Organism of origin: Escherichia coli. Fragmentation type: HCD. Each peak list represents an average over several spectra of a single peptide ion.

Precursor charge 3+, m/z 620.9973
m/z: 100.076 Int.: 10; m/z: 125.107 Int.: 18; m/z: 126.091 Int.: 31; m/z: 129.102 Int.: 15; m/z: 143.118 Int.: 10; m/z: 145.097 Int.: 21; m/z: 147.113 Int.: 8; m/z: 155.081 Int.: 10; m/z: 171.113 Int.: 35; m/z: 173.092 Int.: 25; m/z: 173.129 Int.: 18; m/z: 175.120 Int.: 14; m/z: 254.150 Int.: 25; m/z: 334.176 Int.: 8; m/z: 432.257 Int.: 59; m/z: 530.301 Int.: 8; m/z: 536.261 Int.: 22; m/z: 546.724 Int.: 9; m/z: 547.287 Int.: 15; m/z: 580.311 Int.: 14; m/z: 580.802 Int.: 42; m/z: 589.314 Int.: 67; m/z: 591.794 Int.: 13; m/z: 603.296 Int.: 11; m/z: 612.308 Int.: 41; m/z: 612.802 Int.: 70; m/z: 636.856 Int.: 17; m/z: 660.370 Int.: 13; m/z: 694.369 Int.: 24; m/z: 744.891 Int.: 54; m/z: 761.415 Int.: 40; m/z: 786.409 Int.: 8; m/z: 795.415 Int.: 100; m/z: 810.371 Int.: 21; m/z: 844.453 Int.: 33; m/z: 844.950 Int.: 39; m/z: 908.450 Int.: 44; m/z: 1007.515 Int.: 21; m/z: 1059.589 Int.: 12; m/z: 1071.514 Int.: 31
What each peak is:
m/z 147.113: y1
m/z 1059.589: y11
m/z 530.301: y11^2
m/z 636.856: y13^2
m/z 694.369: y14^2
m/z 744.891: y15^2
m/z 795.415: y16^2
m/z 844.950: y17^2
m/z 173.092: b2
m/z 129.102: y1-18
m/z 155.081: b2-18
m/z 254.150: b3-18
m/z 145.097: a2
Putative IDs:
* ATVTTDNVAALRQGTSGAK (prob. 0.90)
Modifications: none | Elemental formula: C76H133N25O29 | Theoretical neutral mass: 1859.9701 Da | Matched intensity: 33% | Source protein: TraT complement resistance protein (traT, P13979) | Organism: Escherichia coli | Residues whose order the peaks leave open: A1-T2, N7-V8, A9-A18